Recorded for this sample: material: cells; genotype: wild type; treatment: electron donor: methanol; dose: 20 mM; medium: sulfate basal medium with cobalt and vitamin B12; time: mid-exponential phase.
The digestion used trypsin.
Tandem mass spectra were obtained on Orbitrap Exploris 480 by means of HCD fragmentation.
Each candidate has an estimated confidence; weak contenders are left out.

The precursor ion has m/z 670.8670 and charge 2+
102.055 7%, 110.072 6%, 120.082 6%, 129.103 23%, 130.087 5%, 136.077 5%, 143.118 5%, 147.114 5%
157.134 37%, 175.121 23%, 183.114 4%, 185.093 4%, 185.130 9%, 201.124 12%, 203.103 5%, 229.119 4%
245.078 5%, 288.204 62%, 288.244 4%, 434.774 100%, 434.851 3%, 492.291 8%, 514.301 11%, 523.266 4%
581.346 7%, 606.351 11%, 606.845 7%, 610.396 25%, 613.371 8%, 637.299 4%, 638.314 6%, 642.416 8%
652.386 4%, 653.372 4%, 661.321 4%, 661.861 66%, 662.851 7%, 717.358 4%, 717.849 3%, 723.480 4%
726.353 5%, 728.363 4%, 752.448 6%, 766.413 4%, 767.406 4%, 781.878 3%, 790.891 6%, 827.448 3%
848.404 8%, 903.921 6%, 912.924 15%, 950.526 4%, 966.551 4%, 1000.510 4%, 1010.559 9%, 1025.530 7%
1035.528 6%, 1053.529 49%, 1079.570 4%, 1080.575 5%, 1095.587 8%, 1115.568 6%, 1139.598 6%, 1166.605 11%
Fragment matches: a1 at 102.055 | y1 at 175.121 | a2 at 201.124 | b2 at 229.119 | internal-ED at 245.078 | y2 at 288.204 | y7++ at 434.774 | y8++ at 492.291 | y4 at 514.301 | y10++ at 606.351 | y5 at 613.371 | precursor-H2O++ at 661.861 | b6 at 728.363 | y6-NH3 at 752.448 | y8-NH3 at 966.551 | a9 at 1025.530 | b9-H2O at 1035.528 | b9 at 1053.529 | y9-NH3 at 1095.587 | b10 at 1166.605
Leading candidate: EVEDVRVPELR [99%]
Formula: C57H97N17O20
Error: +7.4 ppm
Share of listed intensity explained: 57%
Cleavages seen: 8 of 10
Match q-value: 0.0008
From protein: Dynamin family protein (C3Y92_19490, A0A4P6HRD0)
Observed mass: 1339.719 Da